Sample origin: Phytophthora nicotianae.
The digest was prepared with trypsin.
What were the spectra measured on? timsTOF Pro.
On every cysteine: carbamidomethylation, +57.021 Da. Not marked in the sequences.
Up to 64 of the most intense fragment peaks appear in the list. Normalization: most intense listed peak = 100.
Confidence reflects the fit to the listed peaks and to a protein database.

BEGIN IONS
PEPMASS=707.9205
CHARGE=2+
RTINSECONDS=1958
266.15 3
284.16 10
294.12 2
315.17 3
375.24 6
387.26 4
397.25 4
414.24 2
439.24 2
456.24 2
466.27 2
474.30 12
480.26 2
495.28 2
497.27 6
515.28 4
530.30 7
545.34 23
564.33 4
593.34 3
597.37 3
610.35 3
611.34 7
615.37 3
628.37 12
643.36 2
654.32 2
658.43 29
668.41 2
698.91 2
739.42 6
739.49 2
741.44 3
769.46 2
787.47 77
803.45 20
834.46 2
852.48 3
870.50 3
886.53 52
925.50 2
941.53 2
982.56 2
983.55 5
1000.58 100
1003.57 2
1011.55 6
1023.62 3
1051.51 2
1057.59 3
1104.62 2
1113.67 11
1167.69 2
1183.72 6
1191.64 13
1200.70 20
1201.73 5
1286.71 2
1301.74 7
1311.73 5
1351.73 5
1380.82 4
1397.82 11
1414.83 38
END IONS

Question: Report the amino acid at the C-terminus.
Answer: Arginine (R)

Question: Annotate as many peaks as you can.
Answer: y3 +VTR at 375.24, y4 +V at 474.30, y5 +A at 545.34, y6 +L at 658.43, y7 +E at 787.47, y8 +V at 886.53, y9 +N at 1000.58, y10 +I at 1113.67, y11 +S at 1200.70, y12 +T at 1301.74, b6 at 628.37, b8 +EL at 870.50, b9 +A at 941.53, y7-H2O at 769.46, y9-H2O at 982.56, y9-NH3 at 983.55, b3-H2O at 284.16, b4-H2O at 397.25, b6-H2O at 610.35, b6-NH3 at 611.34, b8-H2O at 852.48, prec-H2O^2+ at 698.91, prec at 1414.83, SINV internal at 414.24

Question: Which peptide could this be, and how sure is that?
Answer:
* LTSINVELAVVTR (confidence 0.99)

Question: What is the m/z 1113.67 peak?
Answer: m/z 1113.67 is identified as y10, representing the last 10 residues (INVELAVVTR), charge 1+.

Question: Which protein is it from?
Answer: Proteasome subunit alpha type (AM587_10011840, W2G0V2), residues 213 to 225.

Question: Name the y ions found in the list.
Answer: y3, y4, y5, y6, y7, y8, y9, y10, y11 and y12.

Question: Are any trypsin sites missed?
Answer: No missed sites.